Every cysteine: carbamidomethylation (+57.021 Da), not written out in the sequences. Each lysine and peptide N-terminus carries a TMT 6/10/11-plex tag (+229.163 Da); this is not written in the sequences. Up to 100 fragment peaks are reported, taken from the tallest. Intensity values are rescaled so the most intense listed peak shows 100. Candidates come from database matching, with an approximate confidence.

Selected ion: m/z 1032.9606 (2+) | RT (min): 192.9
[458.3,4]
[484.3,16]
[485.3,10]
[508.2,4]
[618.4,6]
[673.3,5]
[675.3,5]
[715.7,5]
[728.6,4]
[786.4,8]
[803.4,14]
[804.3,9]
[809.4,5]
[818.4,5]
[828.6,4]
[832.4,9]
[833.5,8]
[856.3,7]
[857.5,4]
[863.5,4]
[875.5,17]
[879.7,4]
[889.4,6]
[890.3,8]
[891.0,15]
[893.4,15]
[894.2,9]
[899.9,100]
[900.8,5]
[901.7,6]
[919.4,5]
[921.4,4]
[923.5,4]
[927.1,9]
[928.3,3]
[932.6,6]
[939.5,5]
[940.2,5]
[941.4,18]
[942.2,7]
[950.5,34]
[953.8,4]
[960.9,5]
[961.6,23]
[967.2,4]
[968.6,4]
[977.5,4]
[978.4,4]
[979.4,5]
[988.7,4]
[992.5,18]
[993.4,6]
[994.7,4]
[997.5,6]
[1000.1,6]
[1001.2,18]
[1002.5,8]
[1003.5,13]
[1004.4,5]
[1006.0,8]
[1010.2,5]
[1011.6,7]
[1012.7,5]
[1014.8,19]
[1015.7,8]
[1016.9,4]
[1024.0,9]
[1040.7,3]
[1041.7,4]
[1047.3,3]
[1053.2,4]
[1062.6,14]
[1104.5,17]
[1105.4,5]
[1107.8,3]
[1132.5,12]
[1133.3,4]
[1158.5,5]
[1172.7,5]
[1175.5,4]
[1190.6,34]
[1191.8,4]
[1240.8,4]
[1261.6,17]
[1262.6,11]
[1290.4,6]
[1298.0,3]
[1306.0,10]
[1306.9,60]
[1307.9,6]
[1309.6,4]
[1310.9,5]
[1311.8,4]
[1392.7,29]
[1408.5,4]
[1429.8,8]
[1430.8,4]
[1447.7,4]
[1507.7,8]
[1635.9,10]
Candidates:
1. DLCGQSATQAMDQYTF	0.99
Modified residues: only the fixed ones
Monoisotopic mass: 2063.9131 Da
Mass error: -3.1 ppm
Bonds covered: 12 of 15
Source protein: Vitamin D-binding protein (Gc, P04276)
Position in protein: 333-348
Precursor neutral mass: 2063.907 Da
Cleavage: one end was not made by the enzyme
Stretches of unproven order: D1-L2, Y14-F16
Peak labels: y5+ (673.3); y7+ (875.5); y8+ (1003.5); y9+ (1104.5); y10+ (1175.5); y11+ (1262.6); y13+ (1447.7); b2+ (458.3); b3+ (618.4); b4+ (675.3); b5+ (803.4); b7+ (961.6); b8+ (1062.6); b9+ (1190.6); b10+ (1261.6); b11+ (1392.7); b12+ (1507.7); b13+ (1635.9); b9-H2O+ (1172.7); precursor-H2O++ (1024.0); y8+ isotope (1004.4); y9+ isotope (1105.4); b9+ isotope (1191.8)

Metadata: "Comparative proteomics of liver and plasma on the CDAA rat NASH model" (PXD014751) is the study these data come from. Species: Rattus norvegicus. Conditions of this sample: strain: Han Wistar (RjHan:WI); time: 12 weeks on diet; diet: CDAA and CSAA animals mixed in one TMT plex. enzyme=trypsin. Note that the data were acquired on Orbitrap Fusion Lumos with CID fragmentation. MS2 resolution: low (0.5 m/z tolerance).